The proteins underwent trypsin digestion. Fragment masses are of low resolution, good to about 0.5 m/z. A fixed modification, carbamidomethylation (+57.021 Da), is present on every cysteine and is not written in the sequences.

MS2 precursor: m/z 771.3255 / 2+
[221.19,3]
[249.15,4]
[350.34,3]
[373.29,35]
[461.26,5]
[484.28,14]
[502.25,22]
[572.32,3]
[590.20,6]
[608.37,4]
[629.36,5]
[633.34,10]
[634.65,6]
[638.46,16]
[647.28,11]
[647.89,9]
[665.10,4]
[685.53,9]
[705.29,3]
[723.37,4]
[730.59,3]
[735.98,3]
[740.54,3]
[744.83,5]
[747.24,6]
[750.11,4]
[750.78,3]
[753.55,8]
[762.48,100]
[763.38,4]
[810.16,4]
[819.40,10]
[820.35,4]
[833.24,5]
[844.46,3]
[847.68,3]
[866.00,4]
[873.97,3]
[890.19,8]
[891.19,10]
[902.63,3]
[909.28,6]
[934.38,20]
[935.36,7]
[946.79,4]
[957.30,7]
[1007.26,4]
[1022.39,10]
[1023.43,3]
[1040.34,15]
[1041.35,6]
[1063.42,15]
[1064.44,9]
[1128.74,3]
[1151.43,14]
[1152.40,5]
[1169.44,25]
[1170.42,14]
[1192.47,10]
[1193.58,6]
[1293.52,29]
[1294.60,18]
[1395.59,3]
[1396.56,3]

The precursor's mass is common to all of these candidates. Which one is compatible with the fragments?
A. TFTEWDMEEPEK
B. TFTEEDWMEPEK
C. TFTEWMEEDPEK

Result: B, TFTEEDWMEPEK.

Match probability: 99%
Peaks accounted for: a2 221.19; b2 249.15; y3 373.29; b4-H2O 461.26; y4-H2O 484.28; y4 502.25; b5-H2O 590.20; b5 608.37; y5 633.34; y10-H2O(2+) 638.46; y10(2+) 647.28; b6-H2O 705.29; b6 723.37; p-H2O(2+) 762.48; y6 819.40; y6 13C 820.35; b7 909.28; y7 934.38; y7 13C 935.36; b8-H2O 1022.39; b8-H2O 13C 1023.43; b8 1040.34; b8 13C 1041.35; y8 1063.42; y8 13C 1064.44; b9-H2O 1151.43; b9-H2O 13C 1152.40; b9 1169.44; b9 13C 1170.42; y9 1192.47; y9 13C 1193.58; y10 1293.52; y10 13C 1294.60; b11 1395.59; b11 13C 1396.56